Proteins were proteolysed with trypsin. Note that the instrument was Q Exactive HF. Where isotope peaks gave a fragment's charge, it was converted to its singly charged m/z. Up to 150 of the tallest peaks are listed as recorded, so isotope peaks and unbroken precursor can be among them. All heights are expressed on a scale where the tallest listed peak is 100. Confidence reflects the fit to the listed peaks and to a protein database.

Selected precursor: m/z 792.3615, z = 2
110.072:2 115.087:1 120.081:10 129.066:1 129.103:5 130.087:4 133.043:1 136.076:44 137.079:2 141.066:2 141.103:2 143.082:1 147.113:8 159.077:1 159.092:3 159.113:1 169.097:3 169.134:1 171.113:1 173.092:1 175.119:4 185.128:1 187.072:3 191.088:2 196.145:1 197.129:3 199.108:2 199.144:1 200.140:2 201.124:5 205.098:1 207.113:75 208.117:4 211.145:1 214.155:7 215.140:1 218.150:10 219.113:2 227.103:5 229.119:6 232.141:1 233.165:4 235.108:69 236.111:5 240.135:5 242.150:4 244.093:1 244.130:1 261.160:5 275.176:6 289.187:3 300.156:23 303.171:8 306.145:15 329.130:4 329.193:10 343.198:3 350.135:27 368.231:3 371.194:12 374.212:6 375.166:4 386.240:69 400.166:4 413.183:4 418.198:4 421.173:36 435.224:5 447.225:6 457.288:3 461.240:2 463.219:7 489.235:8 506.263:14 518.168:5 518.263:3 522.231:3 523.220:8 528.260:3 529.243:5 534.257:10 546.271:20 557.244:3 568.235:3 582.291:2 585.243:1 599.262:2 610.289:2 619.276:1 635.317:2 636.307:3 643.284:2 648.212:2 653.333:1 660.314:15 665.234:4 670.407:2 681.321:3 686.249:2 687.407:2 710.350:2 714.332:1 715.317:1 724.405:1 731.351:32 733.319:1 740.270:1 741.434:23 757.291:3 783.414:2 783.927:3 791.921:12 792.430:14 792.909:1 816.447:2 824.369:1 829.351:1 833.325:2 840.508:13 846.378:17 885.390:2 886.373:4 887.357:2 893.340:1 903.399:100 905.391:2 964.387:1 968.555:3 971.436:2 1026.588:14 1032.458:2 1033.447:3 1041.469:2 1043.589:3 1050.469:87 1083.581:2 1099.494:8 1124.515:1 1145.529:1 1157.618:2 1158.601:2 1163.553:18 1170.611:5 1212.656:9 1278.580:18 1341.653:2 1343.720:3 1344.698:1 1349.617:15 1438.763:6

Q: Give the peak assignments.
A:
y1: 147.113
y2: 218.150
y3: 289.187
y4: 386.240
y5: 546.271
y6: 660.314
y7: 731.351
y8: 846.378
y9: 903.399
y10: 1050.469
y11: 1163.553
y12: 1278.580
y13: 1349.617
b2: 235.108
b3: 306.145
b4: 421.173
b5: 534.257
b6: 681.321
y1-H2O: 129.103
y1-NH3: 130.087
y2-H2O: 200.140
y2-NH3: 201.124
y4-H2O: 368.231
y5-NH3: 529.243
y6-NH3: 643.284
y7-NH3: 714.332
y8-NH3: 829.351
y9-H2O: 885.390
y9-NH3: 886.373
y10-H2O: 1032.458
y10-NH3: 1033.447
a2: 207.113
a5: 506.263
a6: 653.333
int(AA-CO): 115.087
int(PA-CO): 141.103
int(AA): 143.082
int(AD-CO): 159.077
int(PA): 169.097
int(AD): 187.072
int(FG): 205.098
int(DL): 229.119
int(LF-CO): 233.165
int(PAA): 240.135
int(GDA): 244.093
int(LF): 261.160
int(ADL): 300.156
int(C(+57.02)PA): 329.130
int(YAD): 350.135
int(C(+57.02)PAA): 400.166
int(ADLF): 447.225
int(YADL): 463.219
immonium F: 120.081
immonium C(cam): 133.043
immonium Y: 136.076
immonium Y iso1: 137.079
a2 iso1: 208.117
b2 iso1: 236.111

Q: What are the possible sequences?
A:
  AYADLFGDANC(+57.02)PAAK [confident, 99%]

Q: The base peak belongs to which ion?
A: Peak at m/z 903.399, assigned y9: the last 9 residues (GDANCPAAK), charge 1+.